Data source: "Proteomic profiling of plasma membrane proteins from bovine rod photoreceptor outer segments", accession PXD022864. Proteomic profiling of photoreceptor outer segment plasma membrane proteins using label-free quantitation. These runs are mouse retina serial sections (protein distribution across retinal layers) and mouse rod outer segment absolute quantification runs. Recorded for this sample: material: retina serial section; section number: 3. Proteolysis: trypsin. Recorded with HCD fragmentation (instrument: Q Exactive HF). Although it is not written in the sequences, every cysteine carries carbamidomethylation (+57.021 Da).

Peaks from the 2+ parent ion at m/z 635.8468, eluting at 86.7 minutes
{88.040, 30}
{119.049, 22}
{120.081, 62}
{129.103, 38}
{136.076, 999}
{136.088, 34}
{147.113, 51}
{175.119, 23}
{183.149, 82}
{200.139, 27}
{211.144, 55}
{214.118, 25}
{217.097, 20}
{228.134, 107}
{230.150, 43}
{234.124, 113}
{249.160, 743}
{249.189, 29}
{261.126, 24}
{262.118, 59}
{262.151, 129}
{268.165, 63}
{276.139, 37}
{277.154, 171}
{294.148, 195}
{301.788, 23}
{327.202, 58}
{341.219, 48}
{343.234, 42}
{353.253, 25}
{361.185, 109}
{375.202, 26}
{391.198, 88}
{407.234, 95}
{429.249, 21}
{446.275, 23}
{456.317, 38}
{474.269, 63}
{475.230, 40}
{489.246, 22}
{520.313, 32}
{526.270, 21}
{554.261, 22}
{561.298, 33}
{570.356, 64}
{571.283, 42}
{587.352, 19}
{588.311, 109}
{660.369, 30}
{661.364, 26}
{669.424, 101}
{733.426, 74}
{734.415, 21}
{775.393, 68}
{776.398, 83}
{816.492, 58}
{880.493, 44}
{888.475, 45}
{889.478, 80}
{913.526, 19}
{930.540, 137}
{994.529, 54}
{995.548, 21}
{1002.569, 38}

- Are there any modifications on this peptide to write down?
  Yes. Mods: oxidation on M9.

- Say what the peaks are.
  147.11: y1 +K | 294.15: y2 +M(+15.99) | 407.23: y3 +I | 520.31: y4 +L | 733.43: y6 +VN | 880.49: y7 +F | 994.53: y8 +N | 277.15: b2 +YL | 391.20: b3 +N | 129.10: y1-H2O | 230.15: y2-CH4SO | 276.14: y2-H2O | 343.23: y3-CH4SO | 456.32: y4-CH4SO | 570.36: y5-CH4SO | 669.42: y6-CH4SO | 816.49: y7-CH4SO | 930.54: y8-CH4SO | 249.16: a2 | 200.14: int. LN-CO | 214.12: int. VN | 228.13: int. LN | 234.12: int. NF-CO | 261.13: int. IM(+15.99) | 262.12: int. NF | 327.20: int. VNL | 341.22: int. NLI | 361.19: int. NFV | 375.20: int. LNF | 474.27: int. LNFV | 475.23: int. NFVN | 120.08: immonium F | 136.08: immonium Y

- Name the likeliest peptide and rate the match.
  YLNFVNLIM(+15.99)K - 99%

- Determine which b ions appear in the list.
  b2 and b3.